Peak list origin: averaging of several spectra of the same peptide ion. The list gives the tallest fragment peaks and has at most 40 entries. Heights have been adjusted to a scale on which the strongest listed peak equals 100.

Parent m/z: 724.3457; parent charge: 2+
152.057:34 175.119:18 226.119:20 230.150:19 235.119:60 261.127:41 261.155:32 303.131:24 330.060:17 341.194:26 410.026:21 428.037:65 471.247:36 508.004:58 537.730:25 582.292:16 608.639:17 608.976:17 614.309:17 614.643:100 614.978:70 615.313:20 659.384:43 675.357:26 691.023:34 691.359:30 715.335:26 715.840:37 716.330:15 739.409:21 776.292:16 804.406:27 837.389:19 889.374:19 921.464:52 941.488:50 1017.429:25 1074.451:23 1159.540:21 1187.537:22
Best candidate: E[Glu->pyro-Glu]RH[Phospho]YGALQGLNK (90%)
Modifications: cyclisation to pyroglutamate on E1 and phosphorylation on H3
Explained intensity: 23%
Source protein: 2,3-bisphosphoglycerate-dependent phosphoglycerate mutase (gpmA, P62707)
Position in protein: 89-100
Taxon: Escherichia coli
Order taken from the database: E1-A6, N11-K12
Fragment assignments: 261.155: y2 | 537.730: b9 2+ | 675.357: parent-H3PO4 2+ | 715.335: parent-H2O 2+ | 715.840: parent-H2O 2+ 13C | 716.330: parent-H2O 2+ 13C2 | 776.292: b6 | 889.374: b7 | 1017.429: b8 | 1074.451: b9 | 1159.540: a10 | 1187.537: b10

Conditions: Species sampled: Escherichia coli. Precursors were fragmented using HCD.